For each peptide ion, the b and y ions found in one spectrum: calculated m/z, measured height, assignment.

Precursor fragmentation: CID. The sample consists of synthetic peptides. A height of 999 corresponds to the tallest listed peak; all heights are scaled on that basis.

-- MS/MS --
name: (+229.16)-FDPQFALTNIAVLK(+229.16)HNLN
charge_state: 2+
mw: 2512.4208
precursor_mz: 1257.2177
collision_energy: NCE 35
{377.239, 30} "b1"
{492.266, 999} "b2"
{497.247, 40} "y4"
{625.893, 20} "y9++"
{717.377, 70} "b4"
{789.980, 10} "y12++"
{825.499, 10} "y13++"
{854.505, 160} "y5"
{864.445, 170} "b5"
{899.033, 30} "y14++"
{935.482, 220} "b6"
{963.062, 20} "y15++"
{967.589, 190} "y6"
{1009.098, 130} "b14++"
{1011.589, 320} "y16++"
{1048.567, 220} "b7"
{1066.657, 100} "y7"
{1069.102, 50} "y17++"
{1077.627, 320} "b15++"
{1134.649, 450} "b16++"
{1137.694, 200} "y8"
{1149.614, 90} "b8"
{1191.191, 879} "b17++"
{1263.657, 60} "b9"
{1364.821, 80} "y10"
{1376.741, 210} "b10"
{1447.778, 110} "b11"
{1465.869, 90} "y11"
{1546.847, 160} "b12"
{1578.953, 90} "y12"
{1649.990, 60} "y13"
{1659.931, 90} "b13"
{1797.058, 20} "y14"

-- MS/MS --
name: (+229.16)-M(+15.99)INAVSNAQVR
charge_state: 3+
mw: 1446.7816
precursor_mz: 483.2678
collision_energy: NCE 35
{175.119, 303} "y1"
{237.145, 89} "y4++"
{274.187, 125} "y2"
{294.167, 71} "y5++"
{337.683, 303} "y6++"
{387.217, 464} "y7++"
{402.246, 214} "y3"
{422.735, 89} "y8++"
{473.283, 428} "y4"
{490.290, 53} "b2"
{536.299, 71} "y10++"
{587.326, 374} "y5"
{604.333, 36} "b3"
{674.358, 999} "y6"
{675.370, 428} "b4"
{773.426, 161} "y7"
{774.438, 71} "b5"
{844.464, 500} "y8"
{975.513, 36} "b7"

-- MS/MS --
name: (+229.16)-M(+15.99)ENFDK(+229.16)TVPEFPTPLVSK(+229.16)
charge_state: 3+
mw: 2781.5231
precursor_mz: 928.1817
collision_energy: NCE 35
{463.308, 30} "y2"
{559.345, 10} "y8++"
{562.376, 20} "y3"
{620.291, 10} "b3"
{670.850, 70} "b7++"
{672.392, 40} "y10++"
{675.460, 10} "y4"
{720.384, 270} "b8++"
{721.926, 20} "y11++"
{772.513, 80} "y5"
{833.432, 70} "b10++"
{873.561, 10} "y6"
{882.386, 60} "b5"
{906.966, 999} "b11++"
{951.079, 140} "y13++"
{970.613, 140} "y7"
{1006.016, 30} "b13++"
{1117.682, 40} "y8"
{1139.148, 10} "y16++"
{1160.619, 10} "b16++"
{1203.670, 10} "y17++"
{1343.777, 180} "y10"
{1439.760, 30} "b8"

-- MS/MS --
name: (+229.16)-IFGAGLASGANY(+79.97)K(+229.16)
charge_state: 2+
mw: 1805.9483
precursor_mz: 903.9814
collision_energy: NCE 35
{343.254, 470} "b1"
{376.276, 250} "y1"
{490.323, 420} "b2"
{547.344, 390} "b3"
{618.381, 549} "b4"
{619.305, 290} "y2"
{630.813, 20} "y10++"
{659.324, 40} "y11++"
{675.403, 549} "b5"
{732.858, 70} "y12++"
{733.348, 360} "y3"
{788.487, 989} "b6"
{804.385, 270} "y4"
{859.524, 999} "b7"
{861.407, 899} "y5"
{946.556, 460} "b8"
{948.439, 969} "y6"
{1003.577, 160} "b9"
{1019.476, 759} "y7"
{1074.615, 230} "b10"
{1132.560, 230} "y8"
{1188.657, 180} "b11"
{1189.582, 669} "y9"
{1260.619, 210} "y10"
{1317.640, 470} "y11"
{1431.687, 140} "b12"
{1464.709, 579} "y12"

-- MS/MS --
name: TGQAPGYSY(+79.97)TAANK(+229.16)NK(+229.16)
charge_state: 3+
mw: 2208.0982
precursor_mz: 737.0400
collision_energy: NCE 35
{287.135, 30} "b3"
{358.172, 60} "b4"
{376.276, 10} "y1"
{481.313, 20} "y4++"
{490.319, 10} "y2"
{516.832, 20} "y5++"
{552.351, 10} "y6++"
{602.874, 10} "y7++"
{675.310, 20} "b7"
{724.389, 40} "y8++"
{767.905, 130} "y9++"
{847.577, 10} "y3"
{849.437, 70} "y10++"
{877.948, 120} "y11++"
{917.422, 40} "b15++"
{926.474, 999} "y12++"
{961.992, 120} "y13++"

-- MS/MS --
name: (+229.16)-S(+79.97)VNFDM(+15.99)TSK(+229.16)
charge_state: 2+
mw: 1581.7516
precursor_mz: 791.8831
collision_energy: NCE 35
{376.276, 20} "y1"
{397.169, 20} "b1"
{463.308, 20} "y2"
{564.355, 20} "y3"
{610.280, 20} "b3"
{711.391, 999} "y4"
{757.348, 20} "b4"
{826.418, 30} "y5"
{872.375, 100} "b5"
{973.486, 20} "y6"
{1087.529, 30} "y7"
{1186.598, 30} "y8"

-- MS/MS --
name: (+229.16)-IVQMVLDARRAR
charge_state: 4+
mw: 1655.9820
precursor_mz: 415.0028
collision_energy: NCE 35
{175.119, 20} "y1"
{201.632, 10} "y3++"
{210.470, 310} "y5+++"
{248.812, 10} "y6+++"
{286.507, 110} "y7+++"
{315.201, 400} "y5++"
{319.530, 190} "y8+++"
{343.254, 230} "b1"
{363.210, 210} "y9+++"
{372.715, 260} "y6++"
{402.257, 60} "y3"
{405.896, 290} "y10+++"
{429.257, 719} "y7++"
{438.919, 10} "y11+++"
{442.323, 340} "b2"
{471.285, 50} "b10+++"
{478.791, 899} "y8++"
{494.964, 20} "b11+++"
{544.311, 999} "y9++"
{570.381, 390} "b3"
{608.341, 60} "y10++"
{657.875, 20} "y11++"
{701.422, 210} "b4"
{800.490, 20} "b5"
{1028.601, 20} "b7"

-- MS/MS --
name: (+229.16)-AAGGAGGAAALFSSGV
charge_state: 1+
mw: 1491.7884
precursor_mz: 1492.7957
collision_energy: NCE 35
{429.266, 20} "b3"
{486.287, 60} "b4"
{557.324, 130} "b5"
{609.324, 10} "y6"
{614.346, 150} "b6"
{671.367, 290} "b7"
{680.361, 10} "y7"
{742.405, 579} "b8"
{751.398, 10} "y8"
{813.442, 709} "b9"
{884.479, 999} "b10"
{997.563, 929} "b11"
{1121.559, 20} "y14"
{1144.631, 609} "b12"
{1192.596, 20} "y15"
{1231.663, 330} "b13"
{1318.695, 220} "b14"
{1375.717, 200} "b15"

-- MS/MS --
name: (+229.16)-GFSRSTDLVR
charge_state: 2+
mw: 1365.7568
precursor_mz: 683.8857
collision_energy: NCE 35
{274.187, 10} "y2"
{387.271, 789} "y3"
{434.260, 10} "b2"
{467.259, 20} "y8++"
{490.754, 130} "b7++"
{502.298, 20} "y4"
{547.296, 30} "b8++"
{596.830, 100} "b9++"
{603.346, 20} "y5"
{677.393, 40} "b4"
{690.378, 40} "y6"
{980.500, 999} "b7"
{1093.584, 30} "b8"
{1192.652, 190} "b9"

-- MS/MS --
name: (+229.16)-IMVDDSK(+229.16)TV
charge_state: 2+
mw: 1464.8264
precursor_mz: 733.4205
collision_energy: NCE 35
{343.254, 260} "b1"
{474.295, 270} "b2"
{562.297, 20} "y8++"
{573.363, 160} "b3"
{576.392, 50} "y3"
{624.357, 370} "b7++"
{663.424, 999} "y4"
{674.881, 310} "b8++"
{688.390, 689} "b4"
{778.451, 549} "y5"
{803.417, 809} "b5"
{890.449, 40} "b6"
{893.478, 240} "y6"
{992.546, 240} "y7"
{1123.587, 539} "y8"

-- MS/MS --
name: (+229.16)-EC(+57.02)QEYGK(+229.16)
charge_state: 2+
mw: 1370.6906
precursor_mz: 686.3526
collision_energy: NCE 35
{359.213, 460} "b1"
{363.205, 40} "y4++"
{376.276, 420} "y1"
{427.234, 70} "y5++"
{433.297, 470} "y2"
{507.250, 30} "y6++"
{519.243, 360} "b2"
{596.361, 999} "y3"
{647.302, 410} "b3"
{725.403, 310} "y4"
{776.345, 739} "b4"
{853.462, 290} "y5"
{939.408, 340} "b5"
{996.429, 260} "b6"
{1013.492, 599} "y6"

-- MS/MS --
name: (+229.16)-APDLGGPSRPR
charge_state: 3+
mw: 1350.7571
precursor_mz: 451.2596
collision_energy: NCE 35
{272.172, 20} "y2"
{301.207, 20} "b1"
{306.682, 20} "y5++"
{335.193, 30} "y6++"
{363.704, 20} "y7++"
{420.246, 999} "y8++"
{513.287, 400} "b3"
{515.305, 10} "y4"
{526.286, 20} "y10++"
{540.804, 20} "b9++"
{589.330, 10} "b10++"
{683.393, 10} "b5"
{740.414, 10} "b6"